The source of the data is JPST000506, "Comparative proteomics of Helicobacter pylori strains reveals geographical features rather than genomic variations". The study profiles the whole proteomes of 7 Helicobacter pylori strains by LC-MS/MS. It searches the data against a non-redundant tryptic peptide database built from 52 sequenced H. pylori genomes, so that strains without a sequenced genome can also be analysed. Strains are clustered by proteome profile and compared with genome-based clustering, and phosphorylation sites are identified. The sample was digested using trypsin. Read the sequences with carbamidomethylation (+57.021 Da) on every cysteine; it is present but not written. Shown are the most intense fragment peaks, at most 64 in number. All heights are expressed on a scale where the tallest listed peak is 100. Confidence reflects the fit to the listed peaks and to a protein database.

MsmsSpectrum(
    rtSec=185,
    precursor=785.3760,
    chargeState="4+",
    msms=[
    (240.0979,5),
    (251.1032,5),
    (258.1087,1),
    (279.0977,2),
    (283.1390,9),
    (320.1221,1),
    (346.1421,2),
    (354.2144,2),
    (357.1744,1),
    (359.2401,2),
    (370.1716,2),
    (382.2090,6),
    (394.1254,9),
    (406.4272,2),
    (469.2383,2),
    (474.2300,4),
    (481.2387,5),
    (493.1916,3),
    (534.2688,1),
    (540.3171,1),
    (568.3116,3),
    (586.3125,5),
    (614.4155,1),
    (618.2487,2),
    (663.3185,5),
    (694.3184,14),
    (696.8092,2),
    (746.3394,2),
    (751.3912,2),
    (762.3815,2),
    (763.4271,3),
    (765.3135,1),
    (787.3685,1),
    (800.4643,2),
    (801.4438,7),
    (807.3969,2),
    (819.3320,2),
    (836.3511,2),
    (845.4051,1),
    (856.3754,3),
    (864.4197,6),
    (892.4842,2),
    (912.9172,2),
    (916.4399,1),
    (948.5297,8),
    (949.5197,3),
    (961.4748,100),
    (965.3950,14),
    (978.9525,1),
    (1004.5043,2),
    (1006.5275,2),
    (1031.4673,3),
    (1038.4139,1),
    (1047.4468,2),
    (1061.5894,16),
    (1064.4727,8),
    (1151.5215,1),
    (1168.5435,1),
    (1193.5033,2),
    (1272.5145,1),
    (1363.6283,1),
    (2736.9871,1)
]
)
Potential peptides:
#1 NPENYFAEVEQAAFSPANVVPGIGYSPDR (tentative)
#2 NPENYFAEVEQAAFAPSNVVPGIGYSPDR (speculative)
Explained peaks, assuming the first:
- 240.10: int. EQ-H2O
- 251.10: int. YS
- 258.11: int. EQ
- 283.14: int. PAN
- 357.17: int. VEQ
- 370.17: y3-NH3
- 382.21: int. PANV
- 474.23: y4
- 481.24: y9 2+
- 618.25: b5
- 694.32: y6
- 765.31: b6
- 807.40: y7
- 819.33: b7-NH3
- 836.35: b7
- 864.42: y8
- 961.47: y9
- 965.40: b8
- 1047.45: b9-NH3
- 1064.47: b9
- 1193.50: b10